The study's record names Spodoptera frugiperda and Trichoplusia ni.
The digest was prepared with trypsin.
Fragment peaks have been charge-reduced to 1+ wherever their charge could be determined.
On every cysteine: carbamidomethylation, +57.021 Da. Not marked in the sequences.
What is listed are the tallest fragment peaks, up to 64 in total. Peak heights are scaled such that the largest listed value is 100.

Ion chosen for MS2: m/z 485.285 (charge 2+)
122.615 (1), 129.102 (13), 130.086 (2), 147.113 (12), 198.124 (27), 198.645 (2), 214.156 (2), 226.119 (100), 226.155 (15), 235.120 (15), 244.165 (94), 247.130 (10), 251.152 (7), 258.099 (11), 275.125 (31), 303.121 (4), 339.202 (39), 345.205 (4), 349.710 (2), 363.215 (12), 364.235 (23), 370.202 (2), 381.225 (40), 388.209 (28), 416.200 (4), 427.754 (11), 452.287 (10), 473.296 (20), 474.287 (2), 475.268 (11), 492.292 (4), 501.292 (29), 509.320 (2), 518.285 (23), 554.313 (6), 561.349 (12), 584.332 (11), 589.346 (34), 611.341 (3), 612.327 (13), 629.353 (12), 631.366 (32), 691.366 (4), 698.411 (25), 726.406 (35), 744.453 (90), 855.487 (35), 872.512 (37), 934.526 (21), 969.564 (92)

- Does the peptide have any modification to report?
  Nope.

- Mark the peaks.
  {"147.113": "y1", "244.165": "y2", "381.225": "y3", "518.285": "y4", "631.366": "y5", "744.453": "y6", "872.512": "y7", "226.119": "b2", "339.202": "b3", "452.287": "b4", "589.346": "b5", "726.406": "b6", "129.102": "y1-18", "130.086": "y1-17", "226.155": "y2-18", "363.215": "y3-18", "855.487": "y7-17", "198.124": "a2", "561.349": "a5", "698.411": "a6", "969.564": "precursor", "235.120": "internal HP", "247.130": "internal HH-28", "251.152": "internal IH", "275.125": "internal HH", "364.235": "internal IIH", "388.209": "internal IHH", "492.292": "internal QIIH", "501.292": "internal IIHH"}

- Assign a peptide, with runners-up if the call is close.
  #1 PQIIHHPK - confident, 99%

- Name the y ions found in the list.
  y1, y2, y3, y4, y5, y6 and y7.

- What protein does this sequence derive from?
  Heat shock protein 70 cognate-interacting protein-like protein (A0A5Q0TYX2, Spodoptera frugiperda), residues 24 to 31; the same sequence is also encoded elsewhere (other genes: 3).